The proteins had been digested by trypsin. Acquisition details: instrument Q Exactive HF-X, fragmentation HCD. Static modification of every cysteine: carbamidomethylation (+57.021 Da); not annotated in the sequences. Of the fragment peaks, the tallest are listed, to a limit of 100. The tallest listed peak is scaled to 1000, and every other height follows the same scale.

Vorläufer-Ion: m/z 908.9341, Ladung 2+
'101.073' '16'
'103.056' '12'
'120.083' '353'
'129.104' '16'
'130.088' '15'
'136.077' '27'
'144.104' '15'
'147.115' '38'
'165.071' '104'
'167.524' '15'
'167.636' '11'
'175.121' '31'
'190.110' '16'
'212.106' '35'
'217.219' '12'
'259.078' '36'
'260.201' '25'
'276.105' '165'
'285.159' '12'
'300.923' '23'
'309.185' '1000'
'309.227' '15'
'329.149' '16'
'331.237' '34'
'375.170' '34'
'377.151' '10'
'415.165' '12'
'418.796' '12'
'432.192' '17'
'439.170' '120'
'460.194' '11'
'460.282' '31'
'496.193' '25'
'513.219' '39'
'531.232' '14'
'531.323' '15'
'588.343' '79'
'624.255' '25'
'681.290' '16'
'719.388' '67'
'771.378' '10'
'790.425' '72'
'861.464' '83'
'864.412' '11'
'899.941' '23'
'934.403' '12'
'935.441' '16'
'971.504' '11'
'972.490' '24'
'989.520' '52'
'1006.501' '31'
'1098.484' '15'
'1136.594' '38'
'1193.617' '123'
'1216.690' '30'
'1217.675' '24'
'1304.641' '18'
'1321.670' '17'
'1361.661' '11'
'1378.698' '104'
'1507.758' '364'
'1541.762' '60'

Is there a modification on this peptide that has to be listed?
Yes, the peptide carries oxidation on M1.

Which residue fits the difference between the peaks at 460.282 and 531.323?
The gap amounts to 71.041; the matching residue is alanine (A) at residue mass 71.037.

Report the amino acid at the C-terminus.
Lysine, written K.

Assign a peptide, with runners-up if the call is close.
* M(+15.99)QYGQGFQAAMGAEAIK | confident

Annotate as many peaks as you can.
120.083	immonium F
276.105	b2
1193.617	y12
439.170	b3
1378.698	y14
861.464	y9
588.343	y6
790.425	y8
719.388	y7
1541.762	y15
989.520	y10
147.115	y1
1136.594	y11
259.078	b2-NH3
212.106	b2-CH4SO
331.237	y3
375.170	b3-CH4SO
460.282	y4
136.077	immonium Y
260.201	y2
496.193	b4
624.255	b5
972.490	y10-NH3
1304.641	y13-NH3
432.192	b4-CH4SO
1321.670	y13
129.104	y1-H2O
329.149	internal-GAEA
101.073	immonium Q
130.088	y1-NH3
1098.484	b10
531.323	y5
1361.661	y14-NH3
971.504	y10-H2O
771.378	y15++

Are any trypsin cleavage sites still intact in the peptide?
There are none.

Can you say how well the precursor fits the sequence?
Calculated m/z 908.9215 implies an error of +13.9 ppm.